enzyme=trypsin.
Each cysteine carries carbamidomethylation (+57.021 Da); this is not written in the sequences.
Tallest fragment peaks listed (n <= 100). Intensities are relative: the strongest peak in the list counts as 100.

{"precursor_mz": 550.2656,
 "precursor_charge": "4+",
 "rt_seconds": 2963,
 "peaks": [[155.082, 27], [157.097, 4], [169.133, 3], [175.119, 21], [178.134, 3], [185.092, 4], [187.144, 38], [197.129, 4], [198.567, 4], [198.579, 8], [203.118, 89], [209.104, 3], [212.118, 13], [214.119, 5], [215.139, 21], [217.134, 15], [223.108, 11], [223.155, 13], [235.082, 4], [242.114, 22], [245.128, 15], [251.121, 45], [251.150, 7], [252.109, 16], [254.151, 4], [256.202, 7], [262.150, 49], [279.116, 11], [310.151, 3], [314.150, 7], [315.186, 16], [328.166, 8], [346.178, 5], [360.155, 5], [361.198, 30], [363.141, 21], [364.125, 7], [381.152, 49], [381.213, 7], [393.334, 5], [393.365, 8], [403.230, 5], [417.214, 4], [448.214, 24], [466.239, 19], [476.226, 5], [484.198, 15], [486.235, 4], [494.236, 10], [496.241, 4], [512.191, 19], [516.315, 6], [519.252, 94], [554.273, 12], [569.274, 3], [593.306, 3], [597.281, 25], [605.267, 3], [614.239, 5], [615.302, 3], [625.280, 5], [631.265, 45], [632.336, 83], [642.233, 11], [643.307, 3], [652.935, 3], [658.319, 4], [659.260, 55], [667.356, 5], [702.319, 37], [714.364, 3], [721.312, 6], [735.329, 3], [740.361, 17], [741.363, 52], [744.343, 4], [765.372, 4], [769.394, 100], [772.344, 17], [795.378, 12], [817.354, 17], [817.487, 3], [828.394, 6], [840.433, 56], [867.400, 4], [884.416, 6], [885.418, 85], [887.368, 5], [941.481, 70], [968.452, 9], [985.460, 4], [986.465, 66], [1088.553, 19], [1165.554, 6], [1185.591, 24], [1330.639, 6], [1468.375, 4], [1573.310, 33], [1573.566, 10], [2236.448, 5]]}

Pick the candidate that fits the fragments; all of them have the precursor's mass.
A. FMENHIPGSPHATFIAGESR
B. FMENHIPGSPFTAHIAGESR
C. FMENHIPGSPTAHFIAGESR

The answer is B.

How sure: very strong
Fragment annotation: {"175.119": "y1", "262.150": "y2", "448.214": "y4", "519.252": "y5", "632.336": "y6", "769.394": "y7", "840.433": "y8", "941.481": "y9", "1088.553": "y10", "1185.591": "y11", "593.306": "y11(2+)", "279.116": "b2", "659.260": "b5", "772.344": "b6", "615.302": "y6-NH3", "642.233": "b5-NH3", "867.400": "b16-NH3(2+)", "251.121": "a2", "631.265": "a5", "242.114": "int(PGS)", "310.151": "int(TAH)", "328.166": "int(PFT-H2O)", "346.178": "int(PFT)", "363.141": "int(ENH-H2O)", "381.152": "int(ENH)", "417.214": "int(PFTA)", "486.235": "int(PGSPF)", "494.236": "int(ENHI)", "512.191": "int(MENH)", "554.273": "int(PFTAH)", "667.356": "int(PFTAHI)"}